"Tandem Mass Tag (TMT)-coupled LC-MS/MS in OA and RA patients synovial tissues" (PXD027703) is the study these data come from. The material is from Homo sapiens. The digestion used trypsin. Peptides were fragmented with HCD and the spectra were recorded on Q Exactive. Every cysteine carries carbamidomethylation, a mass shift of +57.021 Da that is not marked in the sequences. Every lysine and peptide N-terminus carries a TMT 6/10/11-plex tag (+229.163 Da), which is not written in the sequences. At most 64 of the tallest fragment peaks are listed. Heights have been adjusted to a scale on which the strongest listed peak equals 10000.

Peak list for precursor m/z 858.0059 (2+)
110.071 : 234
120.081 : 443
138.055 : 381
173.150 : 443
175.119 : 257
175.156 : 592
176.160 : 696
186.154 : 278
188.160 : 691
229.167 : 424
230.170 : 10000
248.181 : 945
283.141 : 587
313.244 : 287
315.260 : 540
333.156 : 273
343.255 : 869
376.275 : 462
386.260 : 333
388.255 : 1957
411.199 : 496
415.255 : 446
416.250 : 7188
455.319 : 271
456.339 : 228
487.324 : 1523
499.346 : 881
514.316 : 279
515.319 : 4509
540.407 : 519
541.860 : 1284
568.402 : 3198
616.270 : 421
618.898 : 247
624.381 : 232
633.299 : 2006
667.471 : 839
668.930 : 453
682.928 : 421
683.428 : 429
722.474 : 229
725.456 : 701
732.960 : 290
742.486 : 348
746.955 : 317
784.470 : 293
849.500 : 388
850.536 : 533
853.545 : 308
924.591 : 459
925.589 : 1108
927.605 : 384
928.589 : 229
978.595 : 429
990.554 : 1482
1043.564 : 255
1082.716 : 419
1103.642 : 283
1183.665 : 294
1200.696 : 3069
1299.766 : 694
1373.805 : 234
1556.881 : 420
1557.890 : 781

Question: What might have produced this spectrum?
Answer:
#1 WVPIKPGQQGF - very high

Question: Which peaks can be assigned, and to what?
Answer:
mz,ion
120.08,imm F
230.17,whole tag
283.14,internal PGQ
333.16,y3-H2O
388.26,a1
411.20,internal PGQQ
416.25,b1
455.32,internal KP
487.32,a2
515.32,b2
541.86,b5²⁺
568.40,internal PIK
616.27,y6-NH3
618.90,b7²⁺
633.30,y6
667.47,internal VPIK
682.93,b8²⁺
683.43,b8²⁺ M+1
722.47,internal PIKPG
725.46,b4
746.96,b9²⁺
849.50,prec-NH3²⁺
850.54,internal PIKPGQ
990.55,y7
1082.72,b5
1103.64,y8
1183.67,y9-NH3
1200.70,y9
1299.77,y10

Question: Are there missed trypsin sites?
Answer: Count: 0.

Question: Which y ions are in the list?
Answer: y6, y7, y8, y9 and y10.

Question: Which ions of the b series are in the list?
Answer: b1, b2, b4, b5, b7, b8 and b9.